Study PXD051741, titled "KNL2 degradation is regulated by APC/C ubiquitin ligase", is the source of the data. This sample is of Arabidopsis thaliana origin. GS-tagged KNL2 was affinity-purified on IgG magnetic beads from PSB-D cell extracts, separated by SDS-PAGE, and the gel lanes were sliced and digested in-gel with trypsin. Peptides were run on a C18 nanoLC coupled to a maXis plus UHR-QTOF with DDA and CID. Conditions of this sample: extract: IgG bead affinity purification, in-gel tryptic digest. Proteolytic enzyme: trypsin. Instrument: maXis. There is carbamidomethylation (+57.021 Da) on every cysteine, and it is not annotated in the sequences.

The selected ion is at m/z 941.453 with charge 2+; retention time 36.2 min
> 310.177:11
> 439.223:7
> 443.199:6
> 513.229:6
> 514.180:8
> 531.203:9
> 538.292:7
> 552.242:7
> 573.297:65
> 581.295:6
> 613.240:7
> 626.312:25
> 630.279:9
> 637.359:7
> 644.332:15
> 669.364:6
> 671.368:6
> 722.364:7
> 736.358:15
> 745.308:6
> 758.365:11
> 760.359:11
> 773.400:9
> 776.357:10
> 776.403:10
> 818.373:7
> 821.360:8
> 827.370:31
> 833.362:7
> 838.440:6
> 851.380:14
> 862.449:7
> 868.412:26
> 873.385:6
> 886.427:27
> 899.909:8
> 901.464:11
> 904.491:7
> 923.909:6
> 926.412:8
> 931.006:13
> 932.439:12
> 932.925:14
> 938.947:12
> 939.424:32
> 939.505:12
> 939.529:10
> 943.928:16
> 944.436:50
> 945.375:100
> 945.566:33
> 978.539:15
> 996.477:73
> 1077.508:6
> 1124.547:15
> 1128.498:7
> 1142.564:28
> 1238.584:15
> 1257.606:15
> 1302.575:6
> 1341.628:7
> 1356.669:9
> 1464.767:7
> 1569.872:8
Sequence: ESLSNLNQPYYPTEAR
Assignment confidence: 90%
Other contenders: n/a
Backbone bonds with an ion: 5 of 15
Measured neutral mass: 1880.891 Da
Peak labels:
> 310.177:11 "none"
> 439.223:7 "none"
> 443.199:6 "none"
> 513.229:6 "b5-H2O"
> 514.180:8 "none"
> 531.203:9 "none"
> 538.292:7 "none"
> 552.242:7 "internal-QPYY"
> 573.297:65 "y5"
> 581.295:6 "none"
> 613.240:7 "none"
> 626.312:25 "b6-H2O"
> 630.279:9 "none"
> 637.359:7 "none"
> 644.332:15 "b6"
> 669.364:6 "none"
> 671.368:6 "none"
> 722.364:7 "none"
> 736.358:15 "y6"
> 745.308:6 "none"
> 758.365:11 "b7"
> 760.359:11 "none"
> 773.400:9 "none"
> 776.357:10 "none"
> 776.403:10 "none"
> 818.373:7 "none"
> 821.360:8 "none"
> 827.370:31 "none"
> 833.362:7 "none"
> 838.440:6 "none"
> 851.380:14 "none"
> 862.449:7 "none"
> 868.412:26 "b8-H2O"
> 873.385:6 "none"
> 886.427:27 "b8"
> 899.909:8 "none"
> 901.464:11 "none"
> 904.491:7 "none"
> 923.909:6 "none"
> 926.412:8 "none"
> 931.006:13 "none"
> 932.439:12 "prec-H2O²⁺"
> 932.925:14 "prec-NH3²⁺"
> 938.947:12 "none"
> 939.424:32 "none"
> 939.505:12 "none"
> 939.529:10 "none"
> 943.928:16 "none"
> 944.436:50 "none"
> 945.375:100 "none"
> 945.566:33 "none"
> 978.539:15 "none"
> 996.477:73 "y8"
> 1077.508:6 "none"
> 1124.547:15 "y9"
> 1128.498:7 "none"
> 1142.564:28 "none"
> 1238.584:15 "y10"
> 1257.606:15 "none"
> 1302.575:6 "none"
> 1341.628:7 "none"
> 1356.669:9 "none"
> 1464.767:7 "none"
> 1569.872:8 "none"